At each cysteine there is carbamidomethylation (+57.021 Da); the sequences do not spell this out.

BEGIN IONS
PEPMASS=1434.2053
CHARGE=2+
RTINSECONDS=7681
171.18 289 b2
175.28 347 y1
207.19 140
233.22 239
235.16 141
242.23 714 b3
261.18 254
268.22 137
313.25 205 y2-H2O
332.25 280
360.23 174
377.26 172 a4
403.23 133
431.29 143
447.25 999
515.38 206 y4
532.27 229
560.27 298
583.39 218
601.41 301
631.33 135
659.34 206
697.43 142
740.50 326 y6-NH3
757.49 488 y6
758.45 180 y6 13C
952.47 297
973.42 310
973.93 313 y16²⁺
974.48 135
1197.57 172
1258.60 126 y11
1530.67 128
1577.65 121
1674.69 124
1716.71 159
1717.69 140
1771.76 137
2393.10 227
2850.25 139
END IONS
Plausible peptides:
  GLAYAPYADLVWCETSTPDLELARR (90%)
Modified residues: only the fixed ones
Chemical formula: C128H195N33O40S
Calculated mass: 2866.3960 Da
Error: +0.0 ppm
Intensity explained: 35%
Bond coverage: 7 of 24
Taxon: Escherichia coli
Neutral mass: 2866.396 Da

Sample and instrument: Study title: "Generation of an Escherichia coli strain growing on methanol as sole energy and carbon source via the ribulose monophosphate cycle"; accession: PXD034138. The sample was obtained from Escherichia coli. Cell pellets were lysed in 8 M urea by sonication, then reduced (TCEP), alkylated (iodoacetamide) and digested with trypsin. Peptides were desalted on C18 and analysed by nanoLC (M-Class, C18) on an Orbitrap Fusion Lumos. Experimental condition: material: cells. Digestion protease: trypsin. The spectra were recorded on Orbitrap Fusion Lumos. Expect fragment mass errors of up to 0.5 m/z.